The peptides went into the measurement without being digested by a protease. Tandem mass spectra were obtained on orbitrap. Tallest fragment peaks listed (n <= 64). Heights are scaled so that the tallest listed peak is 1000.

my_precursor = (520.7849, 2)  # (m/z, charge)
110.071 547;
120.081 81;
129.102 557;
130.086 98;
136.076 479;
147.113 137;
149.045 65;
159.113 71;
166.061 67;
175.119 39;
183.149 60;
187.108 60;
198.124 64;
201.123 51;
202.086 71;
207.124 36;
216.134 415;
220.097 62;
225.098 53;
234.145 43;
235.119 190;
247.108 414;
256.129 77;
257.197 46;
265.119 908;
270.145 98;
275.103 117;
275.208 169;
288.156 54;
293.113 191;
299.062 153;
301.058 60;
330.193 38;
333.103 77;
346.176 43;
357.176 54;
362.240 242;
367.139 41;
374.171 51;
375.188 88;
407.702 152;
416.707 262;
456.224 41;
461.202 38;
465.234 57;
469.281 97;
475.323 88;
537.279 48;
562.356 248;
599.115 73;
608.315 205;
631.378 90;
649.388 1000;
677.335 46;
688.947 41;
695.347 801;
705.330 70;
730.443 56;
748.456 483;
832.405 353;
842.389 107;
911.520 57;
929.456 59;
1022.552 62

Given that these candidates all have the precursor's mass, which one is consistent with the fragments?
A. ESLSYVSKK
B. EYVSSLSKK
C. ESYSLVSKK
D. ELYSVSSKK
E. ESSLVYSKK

B, that is, EYVSSLSKK. For the b and y ions, the match counts are 4 for A, 9 for B, 4 for C, 4 for D and 4 for E.

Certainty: high, 99%
Peak identities: 147.113 [y1] | 275.208 [y2] | 362.240 [y3] | 475.323 [y4] | 562.356 [y5] | 649.388 [y6] | 748.456 [y7] | 911.520 [y8] | 293.113 [b2] | 129.102 [y1-H2O] | 130.086 [y1-NH3] | 257.197 [y2-H2O] | 631.378 [y6-H2O] | 730.443 [y7-H2O] | 275.103 [b2-H2O] | 374.171 [b3-H2O] | 461.202 [b4-H2O] | 265.119 [a2] | 159.113 [int. VS-CO] | 187.108 [int. VS] | 198.124 [int. SK-H2O] | 201.123 [int. SL] | 216.134 [int. SK] | 270.145 [int. SSL-H2O] | 288.156 [int. SSL] | 375.188 [int. SSLS] | 136.076 [immonium Y]